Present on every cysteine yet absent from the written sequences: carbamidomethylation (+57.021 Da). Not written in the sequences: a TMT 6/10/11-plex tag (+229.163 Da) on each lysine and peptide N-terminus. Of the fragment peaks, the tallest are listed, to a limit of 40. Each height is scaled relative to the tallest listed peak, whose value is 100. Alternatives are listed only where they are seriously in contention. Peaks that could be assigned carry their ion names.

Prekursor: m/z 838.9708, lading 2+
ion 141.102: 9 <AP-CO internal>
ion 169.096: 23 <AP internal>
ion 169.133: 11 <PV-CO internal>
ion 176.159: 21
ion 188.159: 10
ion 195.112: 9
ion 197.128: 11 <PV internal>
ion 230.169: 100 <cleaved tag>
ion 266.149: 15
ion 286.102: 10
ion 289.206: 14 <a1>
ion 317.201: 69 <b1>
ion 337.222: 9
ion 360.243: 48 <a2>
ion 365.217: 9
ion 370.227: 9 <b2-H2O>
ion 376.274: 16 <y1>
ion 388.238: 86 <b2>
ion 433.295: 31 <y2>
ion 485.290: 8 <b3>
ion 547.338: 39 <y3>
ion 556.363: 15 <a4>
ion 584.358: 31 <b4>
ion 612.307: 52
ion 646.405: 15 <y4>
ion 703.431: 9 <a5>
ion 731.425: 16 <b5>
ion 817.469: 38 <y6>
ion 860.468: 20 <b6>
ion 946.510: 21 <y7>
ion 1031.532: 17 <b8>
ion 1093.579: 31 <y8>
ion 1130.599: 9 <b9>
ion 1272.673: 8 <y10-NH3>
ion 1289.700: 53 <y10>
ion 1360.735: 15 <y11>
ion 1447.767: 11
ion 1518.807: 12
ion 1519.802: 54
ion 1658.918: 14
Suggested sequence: SAPVFEGNVNGK [high]
Precursor error: -1.7 ppm
Cleavages seen: 10 of 11
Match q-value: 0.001
From protein: Propionyl-CoA carboxylase alpha chain, mitochondrial (NEMVEDRAFT_v1g171935, A7SLP5)
Position in protein: 577-588
Precursor neutral mass: 1675.927 Da
Termini: one end was not made by the enzyme
Order not shown by the fragments: G7-N8

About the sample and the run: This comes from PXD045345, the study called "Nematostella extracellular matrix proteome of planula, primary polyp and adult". The material is from Nematostella vectensis. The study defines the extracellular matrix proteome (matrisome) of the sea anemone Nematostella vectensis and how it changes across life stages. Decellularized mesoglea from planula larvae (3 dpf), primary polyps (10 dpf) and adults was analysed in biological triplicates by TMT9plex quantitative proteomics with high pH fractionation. Experimental condition: material: decellularized mesoglea (extracellular matrix). The proteins underwent trypsin digestion. Note that the instrument was Q Exactive.